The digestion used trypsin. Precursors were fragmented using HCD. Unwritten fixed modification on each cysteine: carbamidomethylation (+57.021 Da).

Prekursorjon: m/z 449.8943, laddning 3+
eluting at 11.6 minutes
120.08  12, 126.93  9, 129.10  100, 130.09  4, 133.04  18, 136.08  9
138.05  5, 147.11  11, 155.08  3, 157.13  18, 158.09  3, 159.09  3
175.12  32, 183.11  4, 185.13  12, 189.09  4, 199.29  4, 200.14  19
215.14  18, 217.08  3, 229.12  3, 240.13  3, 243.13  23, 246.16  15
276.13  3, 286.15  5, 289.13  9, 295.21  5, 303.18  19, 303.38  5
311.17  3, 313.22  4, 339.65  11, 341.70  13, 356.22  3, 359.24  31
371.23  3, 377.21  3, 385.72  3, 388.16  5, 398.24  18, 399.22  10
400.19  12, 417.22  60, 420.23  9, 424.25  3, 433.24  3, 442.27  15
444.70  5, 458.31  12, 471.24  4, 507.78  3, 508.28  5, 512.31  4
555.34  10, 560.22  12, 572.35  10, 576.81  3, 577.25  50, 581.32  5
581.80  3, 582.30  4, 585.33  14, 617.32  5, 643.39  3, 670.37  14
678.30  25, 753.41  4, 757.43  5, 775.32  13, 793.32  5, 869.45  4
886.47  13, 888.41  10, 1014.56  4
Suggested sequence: AKLELDTCNQR
Estimated confidence: 0.99
Other possibilities: none
Modified residues: only the fixed ones; Molecular formula: C54H94N18O20S; Theoretical neutral mass: 1346.6612 Da; Share of listed intensity explained: 50%; Bonds covered: 9 of 10; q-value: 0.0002; Observed mass: 1346.661 Da
Peak assignments: y1 = 175.12; y2 = 303.18; y3 = 417.22; y4 = 577.25; y4^2 = 289.13; y5 = 678.30; y5^2 = 339.65; y6 = 793.32; b2 = 200.14; b3 = 313.22; b4 = 442.27; b6 = 670.37; y1-17 = 158.09; y2-17 = 286.15; y3-17 = 400.19; y4-17 = 560.22; y6-18 = 775.32; y6-18^2 = 388.16; y7-18^2 = 444.70; b2-17 = 183.11; b3-18 = 295.21; b4-18 = 424.25; b7-18 = 753.41; b7-18^2 = 377.21; int(DT-28) = 189.09; int(LE-28) = 215.14; int(DT) = 217.08; int(LD) = 229.12; int(LE) = 243.13; int(LEL) = 356.22; int(KLE) = 371.23; int(LELD) = 471.24; Imm-C(cam) = 133.04